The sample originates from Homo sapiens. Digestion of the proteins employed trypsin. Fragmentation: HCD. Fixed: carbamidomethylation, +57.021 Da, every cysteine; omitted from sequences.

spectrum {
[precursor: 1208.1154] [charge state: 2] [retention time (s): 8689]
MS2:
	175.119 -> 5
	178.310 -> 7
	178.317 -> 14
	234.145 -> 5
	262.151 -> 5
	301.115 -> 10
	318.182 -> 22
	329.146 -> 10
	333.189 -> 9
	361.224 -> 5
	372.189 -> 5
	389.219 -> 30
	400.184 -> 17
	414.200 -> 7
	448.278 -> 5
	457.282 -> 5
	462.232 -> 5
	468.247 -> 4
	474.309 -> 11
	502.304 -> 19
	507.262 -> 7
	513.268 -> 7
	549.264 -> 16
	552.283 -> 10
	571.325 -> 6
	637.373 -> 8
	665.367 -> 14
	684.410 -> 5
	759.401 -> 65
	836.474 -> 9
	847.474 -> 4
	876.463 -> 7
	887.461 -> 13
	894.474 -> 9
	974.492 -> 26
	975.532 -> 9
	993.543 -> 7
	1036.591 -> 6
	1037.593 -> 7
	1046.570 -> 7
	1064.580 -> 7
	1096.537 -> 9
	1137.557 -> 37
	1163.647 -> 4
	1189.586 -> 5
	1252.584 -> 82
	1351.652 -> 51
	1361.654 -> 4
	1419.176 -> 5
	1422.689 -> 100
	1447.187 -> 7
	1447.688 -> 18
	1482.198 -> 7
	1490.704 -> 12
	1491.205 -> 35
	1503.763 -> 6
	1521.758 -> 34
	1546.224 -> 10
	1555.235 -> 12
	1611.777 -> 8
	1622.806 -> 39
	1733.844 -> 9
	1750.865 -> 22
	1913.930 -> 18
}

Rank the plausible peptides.
GFLALYQTVAVN(deam)YSQPISEASR
Chance of being right: 99%
Alternative assignments: none

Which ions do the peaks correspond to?
175.12 y1, 262.15 y2, 333.19 y3, 462.23 y4, 549.26 y5, 759.40 y7, 887.46 y8, 974.49 y9, 1137.56 y10, 1252.58 y11, 1351.65 y12, 1422.69 y13, 1521.76 y14, 1622.81 y15, 1750.87 y16, 1913.93 y17, 318.18 b3, 389.22 b4, 502.30 b5, 665.37 b6, 894.47 b8, 993.54 b9, 1064.58 b10, 1163.65 b11, 1733.84 y16-17, 876.46 b8-18, 975.53 b9-18, 1046.57 b10-18, 361.22 a4, 474.31 a5, 637.37 a6, 1036.59 a10, 1037.59 a10+i

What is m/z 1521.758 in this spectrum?
Peak m/z 1521.758 -> y14: the last 14 residues (VAVNYSQPISEASR), charge 1+.

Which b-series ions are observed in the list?
b3, b4, b5, b6, b8, b9, b10 and b11.

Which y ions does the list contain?
y1, y2, y3, y4, y5, y7, y8, y9, y10, y11, y12, y13, y14, y15, y16 and y17.

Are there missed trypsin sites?
No missed cleavages.